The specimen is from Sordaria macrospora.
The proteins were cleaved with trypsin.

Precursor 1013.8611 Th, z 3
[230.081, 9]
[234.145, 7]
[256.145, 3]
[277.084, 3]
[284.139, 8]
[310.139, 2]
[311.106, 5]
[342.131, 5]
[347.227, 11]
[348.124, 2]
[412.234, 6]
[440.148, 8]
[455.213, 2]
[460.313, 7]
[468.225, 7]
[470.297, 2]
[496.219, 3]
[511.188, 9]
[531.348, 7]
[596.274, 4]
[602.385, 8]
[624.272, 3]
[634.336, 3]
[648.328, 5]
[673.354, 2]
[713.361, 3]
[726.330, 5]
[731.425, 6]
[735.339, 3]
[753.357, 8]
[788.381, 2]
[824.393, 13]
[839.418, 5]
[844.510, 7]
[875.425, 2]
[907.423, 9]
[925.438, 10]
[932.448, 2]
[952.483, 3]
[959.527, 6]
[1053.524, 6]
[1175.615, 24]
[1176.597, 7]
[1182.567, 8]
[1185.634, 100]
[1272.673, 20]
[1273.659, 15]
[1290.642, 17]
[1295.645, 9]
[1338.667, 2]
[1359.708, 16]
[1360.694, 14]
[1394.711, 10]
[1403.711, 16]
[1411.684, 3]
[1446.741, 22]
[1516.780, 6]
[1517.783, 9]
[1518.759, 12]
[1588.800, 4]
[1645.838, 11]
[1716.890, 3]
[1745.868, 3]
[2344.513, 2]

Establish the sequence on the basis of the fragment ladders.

A neutral mass of 3038.561 Da follows from the precursor at m/z 1013.8611 with charge 3+.

In the y series, reading runs from the C-terminus and begins at water plus a proton (19.018):
y2 234.145: +215.127 = maybe K + S; order not shown
y3 347.227: +113.082 = L/I
y4 460.313: +113.086 = L/I
y5 531.348: +71.035 = A
y6 602.385: +71.037 = A
y7 731.425: +129.040 = E
y8 844.510: +113.085 = L/I
y9 959.527: +115.017 = D
y11 1185.634: +226.107 = maybe E + P; order not shown
y12 1272.673: +87.039 = S
y13 1359.708: +87.035 = S
y14 1446.741: +87.033 = S
y15 1517.783: +71.042 = A
y? 1645.838: +128.055 = maybe Q, or A + G; order not shown
How far from the last y ion to MH+? 1393.73 = an unread stretch

b series, read from the N-terminus, beginning at a proton (1.007):
b? 310.139: +309.132 = an unread stretch
b? 496.219: +186.080 = W
b? 753.357: +257.138 = maybe E + K, or R + T; order not shown
b? 824.393: +71.036 = A
b? 925.438: +101.045 = T
b? 1053.524: +128.086 = K
b? 1182.567: +129.043 = E
b? 1295.645: +113.078 = L/I
b? 1394.711: +99.066 = V

Result: {309.132}W{257.138}ATKELV{128.055}ASSS{226.107}DLEAALL{215.127}, incomplete where a mass is shown. Read L as L or I.

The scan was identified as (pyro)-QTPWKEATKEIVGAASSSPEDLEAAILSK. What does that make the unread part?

309.132 = (pyro)-QTP (calculated 309.132)
257.138 = KE (calculated 257.138)
128.055 = GA (calculated 128.059)
226.107 = PE (calculated 226.095)
215.127 = SK (calculated 215.127)
Peptide mass: 3038.545 Da (calculated).

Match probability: 99%
Ions assigned: [(1185.634, "y11"), (1446.741, "y14"), (1272.673, "y12"), (1290.642, "b25++"), (1403.711, "b27++"), (1359.708, "y13"), (824.393, "b7"), (1645.838, "y17"), (347.227, "y3"), (1394.711, "b12"), (925.438, "b8"), (1517.783, "y15"), (1295.645, "b11"), (907.423, "b8-H2O"), (753.357, "b6"), (1182.567, "b10"), (284.139, "int. PW"), (602.385, "y6"), (844.510, "y8"), (468.225, "a4"), (234.145, "y2"), (531.348, "y5"), (460.313, "y4"), (731.425, "y7"), (959.527, "y9"), (412.234, "int. PWK"), (1053.524, "b9"), (342.131, "int. PED"), (648.328, "b11++"), (1588.800, "y16"), (735.339, "b6-H2O"), (713.361, "int. PWKEAT"), (256.145, "int. PW-CO"), (496.219, "b4"), (310.139, "b3"), (470.297, "int. KEIV"), (1338.667, "b26-NH3++"), (455.213, "int. PEDL")]